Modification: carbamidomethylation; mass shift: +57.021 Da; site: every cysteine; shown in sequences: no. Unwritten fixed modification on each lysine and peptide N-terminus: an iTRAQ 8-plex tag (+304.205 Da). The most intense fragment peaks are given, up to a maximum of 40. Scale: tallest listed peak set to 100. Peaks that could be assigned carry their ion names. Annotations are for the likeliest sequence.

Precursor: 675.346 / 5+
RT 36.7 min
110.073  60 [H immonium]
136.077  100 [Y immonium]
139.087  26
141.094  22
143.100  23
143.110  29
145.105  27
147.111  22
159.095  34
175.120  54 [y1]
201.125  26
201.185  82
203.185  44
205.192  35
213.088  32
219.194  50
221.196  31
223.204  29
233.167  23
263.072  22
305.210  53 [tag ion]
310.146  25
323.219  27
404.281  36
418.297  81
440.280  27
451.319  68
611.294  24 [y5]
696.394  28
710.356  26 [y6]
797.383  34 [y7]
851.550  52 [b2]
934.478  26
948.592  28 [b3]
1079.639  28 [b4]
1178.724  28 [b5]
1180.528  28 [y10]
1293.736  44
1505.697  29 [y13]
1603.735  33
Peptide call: KNPMVNYTTIPPDIMDHSVSAFMR
Certainty: 90%
Lower-ranked matches: none
Modified residues: only the fixed ones
Elemental formula: C135[13C]14H238N38[15N]2O42S3
Calculated monoisotopic mass: 3371.7290 Da
Bond coverage: 10 of 23
From protein: Sulfotransferase (LOC101088902, A0ABI7ZWZ8)
Taxon: Felis catus
Stretches of unproven order: K1-N2, N6-P11, P12-I14, M15-H17, S20-M23

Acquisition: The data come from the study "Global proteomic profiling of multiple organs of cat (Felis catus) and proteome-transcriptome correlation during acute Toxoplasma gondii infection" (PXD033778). This one is from Felis catus. Sample details: time: 7 days post-infection. The peptides come from proteins digested with trypsin. Measurements were performed with TripleTOF 5600 as the instrument.